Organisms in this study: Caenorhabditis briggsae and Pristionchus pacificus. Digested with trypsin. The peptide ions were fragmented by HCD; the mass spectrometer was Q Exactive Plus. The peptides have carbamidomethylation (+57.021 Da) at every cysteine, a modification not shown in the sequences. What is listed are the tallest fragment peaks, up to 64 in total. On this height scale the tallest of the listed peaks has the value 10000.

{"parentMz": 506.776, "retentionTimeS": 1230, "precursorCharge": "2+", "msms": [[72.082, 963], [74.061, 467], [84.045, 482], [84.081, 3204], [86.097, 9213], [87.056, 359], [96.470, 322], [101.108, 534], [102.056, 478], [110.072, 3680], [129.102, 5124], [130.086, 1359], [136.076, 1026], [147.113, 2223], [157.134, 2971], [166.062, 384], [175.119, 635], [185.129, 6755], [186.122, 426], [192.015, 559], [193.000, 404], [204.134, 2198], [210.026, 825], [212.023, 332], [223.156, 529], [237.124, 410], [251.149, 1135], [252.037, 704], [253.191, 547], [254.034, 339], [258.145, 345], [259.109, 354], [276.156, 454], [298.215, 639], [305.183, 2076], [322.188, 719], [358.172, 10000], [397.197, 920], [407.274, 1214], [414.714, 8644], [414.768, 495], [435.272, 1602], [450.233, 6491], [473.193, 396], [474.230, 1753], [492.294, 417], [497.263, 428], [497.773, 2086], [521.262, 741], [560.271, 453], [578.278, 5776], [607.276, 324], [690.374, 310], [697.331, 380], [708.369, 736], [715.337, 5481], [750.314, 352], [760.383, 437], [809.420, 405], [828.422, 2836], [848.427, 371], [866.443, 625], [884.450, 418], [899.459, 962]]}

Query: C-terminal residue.
Lysine (K)

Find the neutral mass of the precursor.
The value is 1011.537 Da, the product of (m/z − 1.00728) and 2.

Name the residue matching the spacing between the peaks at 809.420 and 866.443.
The residue mass of glycine (G) is 57.021, which matches the gap of 57.023.

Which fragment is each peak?
147.113  y1 +K
204.134  y2 +G
305.183  y3 +T
521.262  y5 +SE
578.278  y6 +G
715.337  y7 +H
358.172  y7^2+
828.422  y8 +L
414.714  y8^2+
899.459  y9 +A
450.233  y9^2+
185.129  b2 +IA
298.215  b3 +L
435.272  b4 +H
492.294  b5 +G
708.369  b7 +SE
809.420  b8 +T
866.443  b9 +G
129.102  y1-18
130.086  y1-17
186.122  y2-18
560.271  y6-18
697.331  y7-18
848.427  b9-18
157.134  a2
407.274  a4
497.773  precursor-18^2+
223.156  internal-LH-28
251.149  internal-LH
322.188  internal-ALH
74.061  Imm-T
84.045  Imm-E-18
84.081  Imm-K-17
86.097  Imm-L/I
101.108  Imm-K
102.056  Imm-E
110.072  Imm-H

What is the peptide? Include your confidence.
IALHGSETGK 99%